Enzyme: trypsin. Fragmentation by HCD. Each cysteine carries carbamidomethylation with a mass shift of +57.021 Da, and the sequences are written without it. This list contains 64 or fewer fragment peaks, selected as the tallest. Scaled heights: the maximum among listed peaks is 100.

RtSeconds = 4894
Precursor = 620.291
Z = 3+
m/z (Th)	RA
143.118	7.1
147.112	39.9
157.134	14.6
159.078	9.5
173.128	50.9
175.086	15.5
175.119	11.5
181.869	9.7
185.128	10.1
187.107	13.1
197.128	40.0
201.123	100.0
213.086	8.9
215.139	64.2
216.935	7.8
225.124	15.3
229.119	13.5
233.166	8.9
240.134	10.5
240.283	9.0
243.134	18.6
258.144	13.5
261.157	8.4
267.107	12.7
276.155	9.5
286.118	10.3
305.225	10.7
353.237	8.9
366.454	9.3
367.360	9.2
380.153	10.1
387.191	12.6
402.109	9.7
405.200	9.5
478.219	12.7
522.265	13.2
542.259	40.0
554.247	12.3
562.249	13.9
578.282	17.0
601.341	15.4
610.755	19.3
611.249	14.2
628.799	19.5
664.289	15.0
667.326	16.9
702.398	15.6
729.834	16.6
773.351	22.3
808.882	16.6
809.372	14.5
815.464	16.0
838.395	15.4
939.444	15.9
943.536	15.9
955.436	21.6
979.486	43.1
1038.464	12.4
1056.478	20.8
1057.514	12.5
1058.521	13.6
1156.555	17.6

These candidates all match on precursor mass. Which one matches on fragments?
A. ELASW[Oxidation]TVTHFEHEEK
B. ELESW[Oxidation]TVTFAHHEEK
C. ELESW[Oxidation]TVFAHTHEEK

The answer is A, ELASW[Oxidation]TVTHFEHEEK.

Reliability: 90%
Annotated peaks: 147.11 = y1, 276.16 = y2, 405.20 = y3, 542.26 = y4, 955.44 = y7, 478.22 = y7++, 1056.48 = y8, 578.28 = y9++, 628.80 = y10++, 729.83 = y11++, 773.35 = y12++, 808.88 = y13++, 243.13 = b2, 258.14 = y2-H2O, 387.19 = y3-H2O, 1038.46 = y8-H2O, 225.12 = b2-H2O, 215.14 = a2